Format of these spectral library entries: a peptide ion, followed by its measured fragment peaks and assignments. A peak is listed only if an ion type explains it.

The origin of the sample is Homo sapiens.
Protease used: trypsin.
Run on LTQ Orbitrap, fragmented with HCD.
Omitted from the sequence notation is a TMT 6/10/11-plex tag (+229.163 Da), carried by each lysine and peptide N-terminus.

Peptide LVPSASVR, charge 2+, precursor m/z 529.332
112.087 9 Imm-R-NH3
158.092 16 y1-NH3
159.113 11 int. SV-CO
175.119 64 y1
187.108 6 int. SV
230.170 100 whole tag
238.118 7 int. PSA-H2O
256.129 7 int. PSA
257.161 11 y2-NH3
315.259 27 a1
343.162 12 int. PSAS
343.254 56 b1
414.327 9 a2
442.230 6 int. PSASV
442.323 55 b2
599.314 17 y6-NH3
608.398 8 b4-H2O
616.342 44 y6
626.408 14 b4
669.449 6 a5
697.448 16 b5
715.409 22 y7
766.466 10 b6-H2O
784.476 15 b6
Match probability: 99%

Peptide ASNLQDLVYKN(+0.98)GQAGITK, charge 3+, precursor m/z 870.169
136.076 5 Imm-Y
230.171 100 whole tag
273.213 11 a1
301.208 16 b1
376.276 37 y1
388.240 9 b2
477.324 24 y2
502.283 19 b3
587.374 8 a4
615.366 14 b4
636.356 6 int. YKN(+0.98)
647.431 14 y4
718.466 11 y5
743.426 10 b5
769.951 6 y10++
795.965 9 b10++
853.481 40 b11++
858.452 46 b6
864.500 6 precursor-NH3+++
876.030 7 y12++
903.547 56 y7
971.539 19 b7
1018.575 21 y8
1070.605 17 b8
1233.675 6 b9
Match probability: 99%

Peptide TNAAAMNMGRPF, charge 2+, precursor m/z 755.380
112.087 8 Imm-R-NH3
120.081 7 Imm-F
230.170 100 whole tag
263.139 20 y2
303.223 7 a1
331.219 10 b1
445.261 7 b2
516.300 10 b3
587.336 11 b4
658.371 17 b5
789.414 8 b6
903.458 8 b7
1179.542 6 y11
Match probability: 99%